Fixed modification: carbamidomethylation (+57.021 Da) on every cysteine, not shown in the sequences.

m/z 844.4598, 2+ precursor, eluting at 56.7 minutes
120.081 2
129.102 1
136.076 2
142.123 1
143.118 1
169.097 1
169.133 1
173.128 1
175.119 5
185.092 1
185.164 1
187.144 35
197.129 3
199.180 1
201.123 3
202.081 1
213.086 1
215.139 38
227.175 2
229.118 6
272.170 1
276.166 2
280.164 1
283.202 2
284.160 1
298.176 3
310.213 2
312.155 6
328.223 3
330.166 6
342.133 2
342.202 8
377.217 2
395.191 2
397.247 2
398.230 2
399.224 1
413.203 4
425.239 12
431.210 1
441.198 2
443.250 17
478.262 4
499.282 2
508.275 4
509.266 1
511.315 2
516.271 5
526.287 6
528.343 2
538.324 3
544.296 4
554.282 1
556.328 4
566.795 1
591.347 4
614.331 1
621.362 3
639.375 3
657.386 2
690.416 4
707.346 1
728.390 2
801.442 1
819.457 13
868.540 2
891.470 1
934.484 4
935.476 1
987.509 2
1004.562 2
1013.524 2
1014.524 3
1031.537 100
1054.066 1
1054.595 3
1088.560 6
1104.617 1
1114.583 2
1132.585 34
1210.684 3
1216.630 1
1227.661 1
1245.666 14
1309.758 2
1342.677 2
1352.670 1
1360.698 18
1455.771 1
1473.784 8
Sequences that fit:
- TLLDLTPDEVLTTTR (0.99)
Elemental formula: C73H126N18O27
Monoisotopic mass: 1686.9040 Da
Precursor mass error: +0.6 ppm
Intensity explained: 80%
Bonds covered: 13 of 14
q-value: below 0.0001
Taxon: Frankia alni
Observed mass: 1686.905 Da
Residues whose order the peaks leave open: T1-L2
Peaks accounted for: 175.119 is y1 | 276.166 is y2 | 377.217 is y3 | 478.262 is y4 | 591.347 is y5 | 690.416 is y6 | 819.457 is y7 | 934.484 is y8 | 1031.537 is y9 | 516.271 is y9++ | 1132.585 is y10 | 566.795 is y10++ | 1245.666 is y11 | 1360.698 is y12 | 1473.784 is y13 | 215.139 is b2 | 328.223 is b3 | 443.250 is b4 | 657.386 is b6 | 801.442 is y7-H2O | 1013.524 is y9-H2O | 1114.583 is y10-H2O | 1227.661 is y11-H2O | 614.331 is y11-H2O++ | 1342.677 is y12-H2O | 1455.771 is y13-H2O | 728.390 is y13-H2O++ | 197.129 is b2-H2O | 310.213 is b3-H2O | 425.239 is b4-H2O | 538.324 is b5-H2O | 639.375 is b6-H2O | 187.144 is a2 | 185.092 is internal PD-CO | 199.180 is internal LL-CO | 201.123 is internal LD-CO | 213.086 is internal PD | 227.175 is internal LL | 229.118 is internal LD | 312.155 is internal DLT-H2O | 330.166 is internal DLT | 342.202 is internal LLD | 441.198 is internal PDEV | 554.282 is internal PDEVL

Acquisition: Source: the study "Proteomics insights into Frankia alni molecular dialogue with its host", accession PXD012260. Taxonomy: Frankia alni ACN14a. Sample conditions: strain: ACN14a. Protease for the digest: trypsin. Measurements were performed with Q Exactive as the instrument.